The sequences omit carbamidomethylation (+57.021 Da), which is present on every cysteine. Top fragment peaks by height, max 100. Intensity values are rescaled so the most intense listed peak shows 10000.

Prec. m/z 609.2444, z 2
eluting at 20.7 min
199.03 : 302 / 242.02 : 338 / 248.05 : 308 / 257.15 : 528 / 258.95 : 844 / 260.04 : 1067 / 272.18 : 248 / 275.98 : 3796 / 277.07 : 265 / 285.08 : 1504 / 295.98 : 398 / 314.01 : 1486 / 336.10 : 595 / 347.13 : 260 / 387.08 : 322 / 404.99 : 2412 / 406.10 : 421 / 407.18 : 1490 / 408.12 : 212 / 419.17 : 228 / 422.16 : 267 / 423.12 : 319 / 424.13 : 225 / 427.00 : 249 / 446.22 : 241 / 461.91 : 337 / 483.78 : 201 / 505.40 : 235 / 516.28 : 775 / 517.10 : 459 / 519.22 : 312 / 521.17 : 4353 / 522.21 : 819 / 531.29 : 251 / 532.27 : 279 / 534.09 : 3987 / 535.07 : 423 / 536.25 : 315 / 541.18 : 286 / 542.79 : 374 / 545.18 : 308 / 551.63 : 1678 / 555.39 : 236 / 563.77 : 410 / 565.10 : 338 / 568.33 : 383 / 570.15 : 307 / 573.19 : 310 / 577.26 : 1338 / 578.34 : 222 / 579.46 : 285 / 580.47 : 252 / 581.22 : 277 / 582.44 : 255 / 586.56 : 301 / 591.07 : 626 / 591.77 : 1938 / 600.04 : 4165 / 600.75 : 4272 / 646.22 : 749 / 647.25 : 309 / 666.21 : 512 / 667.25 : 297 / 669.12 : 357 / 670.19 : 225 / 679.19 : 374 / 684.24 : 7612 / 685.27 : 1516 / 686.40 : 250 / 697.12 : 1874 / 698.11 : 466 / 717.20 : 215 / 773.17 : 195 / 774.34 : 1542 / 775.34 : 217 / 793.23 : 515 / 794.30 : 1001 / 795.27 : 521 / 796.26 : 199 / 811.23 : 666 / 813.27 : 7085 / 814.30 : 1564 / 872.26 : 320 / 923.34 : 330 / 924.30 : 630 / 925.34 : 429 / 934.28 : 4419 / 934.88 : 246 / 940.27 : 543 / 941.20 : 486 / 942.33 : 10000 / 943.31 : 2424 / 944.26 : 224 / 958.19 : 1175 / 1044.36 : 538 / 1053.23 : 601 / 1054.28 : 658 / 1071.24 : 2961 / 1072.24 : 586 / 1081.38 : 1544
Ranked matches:
1) DCEEYNM[Oxidation]IK (very strong, 99%)
Modifications: oxidation on M7; Elemental formula: C49H76N12O20S2; Theoretical neutral mass: 1216.4740 Da; Precursor error: +0.2 ppm; Intensity explained: 64%; Cleavages seen: 8 of 8; Precursor neutral mass: 1216.474 Da; Order taken from the database: none
Assignments: y7 at 942.33, y5 at 684.24, y6 at 813.27, y4 at 521.17, p-H2O(2+) at 600.04, b4 at 534.09, b2 at 275.98, b8 at 1071.24, y7 M+1 at 943.31, b3 at 404.99, b5 at 697.12, y8(2+) at 551.63, y6 M+1 at 814.30, y5 M+1 at 685.27, y3 at 407.18, b7 at 958.19, y2 at 260.04, b2-NH3 at 258.95, y4 M+1 at 522.21, b6 at 811.23, b8-NH3 at 1054.28, y7-H2O at 924.30, b8-H2O at 1053.23, b8 M+1 at 1072.24, b7-H2O at 940.27, b6-H2O at 793.23, b5 M+1 at 698.11, b4 M+1 at 535.07, b3 M+1 at 406.10, b5-H2O at 679.19, b3-H2O at 387.08, a2 at 248.05, y3 M+1 at 408.12

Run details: Conditions of this sample: run type: standard; material: synthetic tryptic peptide pool. The instrument was Orbitrap Fusion ETD, and the fragmentation method was CID. MS2 resolution: low (0.5 m/z tolerance). No biological sample was used; the peptides were synthesised.